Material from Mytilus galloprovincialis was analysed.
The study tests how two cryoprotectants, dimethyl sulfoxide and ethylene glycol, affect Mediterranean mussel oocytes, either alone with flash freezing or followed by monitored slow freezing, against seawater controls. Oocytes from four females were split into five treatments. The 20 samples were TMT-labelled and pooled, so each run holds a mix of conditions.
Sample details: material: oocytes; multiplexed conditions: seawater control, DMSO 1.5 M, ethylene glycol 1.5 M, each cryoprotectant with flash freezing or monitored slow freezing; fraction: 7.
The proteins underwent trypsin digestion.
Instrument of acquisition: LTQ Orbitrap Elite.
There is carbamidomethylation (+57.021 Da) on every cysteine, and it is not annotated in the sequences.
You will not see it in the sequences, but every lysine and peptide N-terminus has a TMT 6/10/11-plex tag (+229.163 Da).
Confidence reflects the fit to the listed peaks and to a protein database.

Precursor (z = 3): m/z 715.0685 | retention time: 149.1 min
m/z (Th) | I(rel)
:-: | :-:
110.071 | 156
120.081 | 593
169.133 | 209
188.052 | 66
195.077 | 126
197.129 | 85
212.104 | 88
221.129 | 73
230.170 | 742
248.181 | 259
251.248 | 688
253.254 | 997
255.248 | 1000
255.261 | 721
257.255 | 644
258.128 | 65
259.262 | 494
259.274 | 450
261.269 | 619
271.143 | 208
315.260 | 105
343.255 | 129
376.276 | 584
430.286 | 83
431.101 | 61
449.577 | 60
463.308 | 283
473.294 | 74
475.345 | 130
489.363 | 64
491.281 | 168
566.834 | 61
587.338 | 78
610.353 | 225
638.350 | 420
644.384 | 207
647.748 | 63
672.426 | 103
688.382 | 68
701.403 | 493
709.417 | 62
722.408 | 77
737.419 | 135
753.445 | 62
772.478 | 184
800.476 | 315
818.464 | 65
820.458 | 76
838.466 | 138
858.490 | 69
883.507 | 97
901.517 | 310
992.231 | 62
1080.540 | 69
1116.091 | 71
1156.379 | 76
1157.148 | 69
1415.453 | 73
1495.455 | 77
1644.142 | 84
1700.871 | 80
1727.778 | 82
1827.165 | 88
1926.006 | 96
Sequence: ISVDGVTPVFYNM(ox)VK
Confidence in the match: 0.99
PTMs: oxidation on M13; Error: +1.7 ppm; Backbone bonds with an ion: 8 of 14; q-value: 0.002; Protein match: Cathepsin D (MGAL_10B023626, A0A8B6D4C8); Location: 185-199; Organism: Mytilus galloprovincialis
Labelled peaks: {"230.17": "tag ion", "120.08": "immonium F", "376.28": "y(1)", "701.40": "b(5)", "800.48": "b(6)", "901.52": "b(7)", "644.38": "b(4)", "772.48": "a(6)", "475.35": "y(2)", "343.26": "b(1)", "315.26": "a(1)", "672.43": "y(4)-CH4SO", "883.51": "b(7)-H2O", "430.29": "b(2)"}